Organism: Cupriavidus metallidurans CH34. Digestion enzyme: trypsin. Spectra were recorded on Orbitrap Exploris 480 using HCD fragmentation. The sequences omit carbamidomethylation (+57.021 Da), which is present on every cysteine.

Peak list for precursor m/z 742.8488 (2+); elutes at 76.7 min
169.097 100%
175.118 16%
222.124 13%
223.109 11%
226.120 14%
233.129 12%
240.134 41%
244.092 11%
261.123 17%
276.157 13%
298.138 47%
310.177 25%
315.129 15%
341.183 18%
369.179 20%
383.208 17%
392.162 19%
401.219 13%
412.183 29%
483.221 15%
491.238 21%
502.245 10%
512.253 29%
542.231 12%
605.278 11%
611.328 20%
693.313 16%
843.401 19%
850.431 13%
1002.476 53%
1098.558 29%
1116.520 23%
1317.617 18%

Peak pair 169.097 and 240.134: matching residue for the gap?
The gap equals 71.037 and corresponds to alanine (A), which has a residue mass of 71.037.

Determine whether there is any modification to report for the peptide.
No, none.

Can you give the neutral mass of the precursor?
The neutral mass is 1483.683 Da, from (m/z − 1.00728) × 2.

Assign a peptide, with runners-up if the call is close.
APAENPYMVMAYK (prob. 99%)

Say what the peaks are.
b_2 (169.097), b_3-H2O (222.124), internal-PY-CO (233.129), b_3 (240.134), internal-EN (244.092), internal-PY (261.123), internal-PAE (298.138), y_2 (310.177), internal-AEN (315.129), a_4 (341.183), b_4 (369.179), internal-PYM (392.162), internal-PAEN (412.183), b_5 (483.221), y_4 (512.253), y_5 (611.328), internal-PYMVMA (693.313), y_8 (1002.476), y_9 (1116.520)

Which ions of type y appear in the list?
y2, y4, y5, y8 and y9.

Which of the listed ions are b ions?
b2, b3, b4 and b5.

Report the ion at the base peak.
Ion b_2 is the peak at m/z 169.097: the first 2 residues (AP), charge 1+.

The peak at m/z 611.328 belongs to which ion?
The signal at m/z 611.328 is annotated y_5: the last 5 residues (VMAYK), charge 1+.